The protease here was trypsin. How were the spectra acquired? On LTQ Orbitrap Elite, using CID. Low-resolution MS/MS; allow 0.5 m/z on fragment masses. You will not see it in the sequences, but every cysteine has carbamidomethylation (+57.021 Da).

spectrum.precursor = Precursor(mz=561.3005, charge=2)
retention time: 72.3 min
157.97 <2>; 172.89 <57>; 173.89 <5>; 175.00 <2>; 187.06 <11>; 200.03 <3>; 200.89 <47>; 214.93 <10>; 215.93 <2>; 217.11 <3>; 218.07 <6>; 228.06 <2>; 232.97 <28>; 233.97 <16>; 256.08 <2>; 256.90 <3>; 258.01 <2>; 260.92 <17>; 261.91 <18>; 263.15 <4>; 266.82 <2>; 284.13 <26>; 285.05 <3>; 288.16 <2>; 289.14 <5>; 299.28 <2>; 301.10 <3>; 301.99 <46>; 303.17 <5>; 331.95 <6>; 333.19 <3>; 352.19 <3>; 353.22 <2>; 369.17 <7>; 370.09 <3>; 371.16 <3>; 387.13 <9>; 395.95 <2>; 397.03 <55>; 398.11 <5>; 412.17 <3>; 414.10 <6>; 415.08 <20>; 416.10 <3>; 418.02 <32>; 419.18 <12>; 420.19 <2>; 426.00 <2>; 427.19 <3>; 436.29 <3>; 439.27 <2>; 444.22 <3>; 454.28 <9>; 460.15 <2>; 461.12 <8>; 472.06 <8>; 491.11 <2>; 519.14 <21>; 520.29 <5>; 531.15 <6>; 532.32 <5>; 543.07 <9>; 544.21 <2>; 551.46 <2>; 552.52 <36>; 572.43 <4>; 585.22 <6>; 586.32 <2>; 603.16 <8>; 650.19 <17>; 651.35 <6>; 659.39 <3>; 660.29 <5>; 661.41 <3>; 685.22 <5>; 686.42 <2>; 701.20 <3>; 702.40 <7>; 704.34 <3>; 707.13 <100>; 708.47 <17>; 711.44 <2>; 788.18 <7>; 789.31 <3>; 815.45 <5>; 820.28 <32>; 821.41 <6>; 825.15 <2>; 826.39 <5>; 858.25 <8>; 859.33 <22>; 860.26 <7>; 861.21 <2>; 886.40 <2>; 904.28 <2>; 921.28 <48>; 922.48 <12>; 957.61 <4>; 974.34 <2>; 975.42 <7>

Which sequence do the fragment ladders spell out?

The precursor's neutral mass is 1120.586 Da, given m/z 561.3005 and charge 2+.

y ions: C-terminus first, starting mass water plus a proton (19.018):
y2 218.07: +199.05 = a mass that would fit A + K/Q
y3 289.14: +71.07 = A
y4 418.02: +128.88 = E
y5 519.14: +101.12 = T
y6 650.19: +131.05 = M
y7 707.13: +56.94 = G
y8 820.28: +113.15 = L/I
y9 921.28: +101.00 = T
From the final y ion to the whole peptide (MH+): 200.31 = a mass that would fit A + E, or L/I + S, or T + V

b ions read from the N-terminal end; the starting point is a proton (1.007):
b2 200.89: +199.88 = a mass that would fit A + E, or L/I + S, or T + V
b3 301.99: +101.10 = T
b4 415.08: +113.09 = L/I
b5 472.06: +56.98 = G
b6 603.16: +131.10 = M
b7 704.34: +101.18 = T
b? 975.42: +271.08 = a mass that would fit D + R
The whole peptide (MH+ - H2O) lies 128.16 above the last b ion, matching K/Q

Given the precursor mass, the b ion at 975.42 and the y ion at 218.07 break bonds that are 70.89 apart: A

Sequence with mass gaps: (199.88 Da)TLGMTEAA(K/Q). L = Leu or Ile.

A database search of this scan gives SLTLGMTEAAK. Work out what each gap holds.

199.88: SL, 200.116 by calculation
Whole peptide: calculated 1120.580 Da, measured 1120.586.

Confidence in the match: 99%
Identified fragments: 707.13 = y7; 172.89 = a2; 397.03 = b4-H2O; 921.28 = y9; 200.89 = b2; 301.99 = b3; 552.52 = precursor-H2O++; 418.02 = y4; 820.28 = y8; 284.13 = b3-H2O; 519.14 = y5; 415.08 = b4; 650.19 = y6; 419.18 = y4 iso1; 387.13 = a4; 472.06 = b5; 603.16 = b6; 975.42 = b10; 585.22 = b6-H2O; 821.41 = y8 iso1; 218.07 = y2; 651.35 = y6 iso1; 289.14 = y3; 520.29 = y5 iso1; 416.10 = b4 iso1; 704.34 = b7; 586.32 = b6-H2O iso1